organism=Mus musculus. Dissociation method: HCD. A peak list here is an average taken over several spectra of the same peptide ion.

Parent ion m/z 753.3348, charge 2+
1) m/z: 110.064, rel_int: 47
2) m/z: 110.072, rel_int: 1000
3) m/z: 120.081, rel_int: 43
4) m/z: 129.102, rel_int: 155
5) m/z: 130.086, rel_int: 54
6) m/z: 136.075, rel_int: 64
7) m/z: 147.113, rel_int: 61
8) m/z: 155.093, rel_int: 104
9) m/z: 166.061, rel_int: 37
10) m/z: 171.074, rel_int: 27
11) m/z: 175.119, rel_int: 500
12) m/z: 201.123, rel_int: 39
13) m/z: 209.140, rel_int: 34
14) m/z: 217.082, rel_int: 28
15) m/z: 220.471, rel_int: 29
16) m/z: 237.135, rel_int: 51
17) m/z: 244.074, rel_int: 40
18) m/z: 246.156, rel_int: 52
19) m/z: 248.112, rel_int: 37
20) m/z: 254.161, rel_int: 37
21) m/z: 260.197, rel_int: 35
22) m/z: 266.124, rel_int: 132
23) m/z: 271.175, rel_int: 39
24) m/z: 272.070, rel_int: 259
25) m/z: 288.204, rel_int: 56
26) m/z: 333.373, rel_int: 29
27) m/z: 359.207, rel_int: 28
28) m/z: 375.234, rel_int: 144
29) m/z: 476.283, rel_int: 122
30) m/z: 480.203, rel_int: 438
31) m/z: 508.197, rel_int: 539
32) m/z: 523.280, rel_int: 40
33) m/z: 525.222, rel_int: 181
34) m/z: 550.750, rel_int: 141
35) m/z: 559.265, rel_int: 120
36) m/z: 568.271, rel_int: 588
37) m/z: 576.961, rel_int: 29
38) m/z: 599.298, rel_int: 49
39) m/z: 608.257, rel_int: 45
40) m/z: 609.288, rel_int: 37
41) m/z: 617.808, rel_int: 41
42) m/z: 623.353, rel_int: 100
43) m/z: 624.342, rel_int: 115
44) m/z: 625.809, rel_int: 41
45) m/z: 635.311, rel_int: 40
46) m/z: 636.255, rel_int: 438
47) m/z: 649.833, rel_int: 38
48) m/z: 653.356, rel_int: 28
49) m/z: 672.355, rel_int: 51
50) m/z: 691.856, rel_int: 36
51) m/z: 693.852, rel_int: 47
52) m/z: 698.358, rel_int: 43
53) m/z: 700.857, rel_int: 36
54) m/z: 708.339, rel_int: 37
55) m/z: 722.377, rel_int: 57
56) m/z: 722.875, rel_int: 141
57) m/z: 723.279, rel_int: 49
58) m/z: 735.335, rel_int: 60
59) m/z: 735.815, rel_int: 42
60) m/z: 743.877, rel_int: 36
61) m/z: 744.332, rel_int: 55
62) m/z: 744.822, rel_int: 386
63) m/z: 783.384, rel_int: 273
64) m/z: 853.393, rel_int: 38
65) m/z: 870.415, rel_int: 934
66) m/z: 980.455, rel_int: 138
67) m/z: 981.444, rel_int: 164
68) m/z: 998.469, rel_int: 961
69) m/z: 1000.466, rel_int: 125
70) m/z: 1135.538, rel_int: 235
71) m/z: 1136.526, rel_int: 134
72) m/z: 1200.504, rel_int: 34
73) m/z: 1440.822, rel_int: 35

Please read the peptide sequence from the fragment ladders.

Charge 2+ and m/z 753.3348 put the neutral mass of the precursor at 1504.655 Da.

The y ladder begins at 19.018 (water plus a proton) and is read from the C-terminus:
y1 175.119: +156.101 = R
y2 288.204: +113.085 = L/I
y3 375.234: +87.030 = S
y4 476.283: +101.049 = T
y5 623.353: +147.070 = F
y 783.384: +160.031 = maybe C + G; order not shown
y 870.415: +87.031 = S
y 998.469: +128.054 = Q
y 1135.538: +137.069 = H
Going from the last y ion to the whole peptide (MH+): 370.12 = a stretch that the mass alone does not identify

b series | from N-terminus | start H+ (1.007):
b 272.070: +271.063 = a stretch that the mass alone does not identify
b 508.197: +236.127 = maybe H + V; order not shown
b 636.255: +128.058 = Q
b 723.279: +87.024 = S

Joining the ladders at b 272.070 and y 1135.538: 99.06 = V

These singly charged ions give only part of the sequence: [gap 271.063]VHQS[gap 160.031]FTSLR. L is written for L/I.

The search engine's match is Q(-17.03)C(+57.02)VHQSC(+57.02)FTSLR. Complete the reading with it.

The gap of 271.063 is Q(-17.03)C(+57.02), calculated 271.063.
The gap of 160.031 is C(+57.02), calculated 160.031.
Calculated mass 1504.655 Da; observed 1504.655 Da.

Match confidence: 99%
Interpreted peaks: imm H = 110.072, imm F = 120.081, y1 = 175.119, internal SL = 201.123, internal VH-CO = 209.140, internal VH = 237.135, a2 = 244.074, internal HQ = 266.124, y2-NH3 = 271.175, b2 = 272.070, y2 = 288.204, y3 = 375.234, y4 = 476.283, a4 = 480.203, b4 = 508.197, internal C(+57.02)VHQ = 525.222, y9-H2O 2+ = 559.265, y9 2+ = 568.271, a5 = 608.257, y10-NH3 2+ = 609.288, y10 2+ = 617.808, y5 = 623.353, b5 = 636.255, b6 = 723.279, precursor-H2O 2+ = 744.332, precursor-NH3 2+ = 744.822, y6 = 783.384, y7-NH3 = 853.393, y7 = 870.415, y8-H2O = 980.455, y8-NH3 = 981.444, y8 = 998.469, y9 = 1135.538, y9 M+1 = 1136.526